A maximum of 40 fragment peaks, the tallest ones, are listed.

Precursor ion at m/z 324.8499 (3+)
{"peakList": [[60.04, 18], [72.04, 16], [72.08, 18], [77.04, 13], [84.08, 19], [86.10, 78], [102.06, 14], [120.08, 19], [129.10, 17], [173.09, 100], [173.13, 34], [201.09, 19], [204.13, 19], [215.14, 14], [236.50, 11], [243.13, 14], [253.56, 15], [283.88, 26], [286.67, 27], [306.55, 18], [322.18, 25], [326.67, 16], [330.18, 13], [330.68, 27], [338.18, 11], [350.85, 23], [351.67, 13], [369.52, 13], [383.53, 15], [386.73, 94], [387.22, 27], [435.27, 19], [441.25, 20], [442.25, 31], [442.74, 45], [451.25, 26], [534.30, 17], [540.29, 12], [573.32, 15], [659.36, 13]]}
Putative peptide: AEISHIFR
ID confidence: high, 90%
Modified residues: none
Molecular formula: C44H69N13O12
Matched intensity: 42%
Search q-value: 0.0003
Source protein: Dolichyl-diphosphooligosaccharide--protein glycosyltransferase subunit 2 (L484_005645, W9RFI4)
Position in protein: 539-546
Assignments: 60.04 S immonium; 86.10 L/I immonium; 102.06 E immonium; 120.08 F immonium; 173.09 a(2); 201.09 b(2); 215.14 int EI-CO; 243.13 int EI; 286.67 y(4) 2+; 322.18 y(2); 330.18 y(5) 2+; 338.18 int ISH; 435.27 y(3); 442.25 y(7)-H2O 2+; 659.36 y(5)

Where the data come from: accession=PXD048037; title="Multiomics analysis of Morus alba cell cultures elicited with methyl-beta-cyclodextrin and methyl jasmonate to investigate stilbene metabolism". Biological source: Morus alba. Sample conditions: material: suspension culture cells; extract: total protein, phenol extraction, tryptic digest; time: 48 h. Digestion was done with trypsin. These are CID spectra acquired on 6550 iFunnel Q-TOF LC/MS.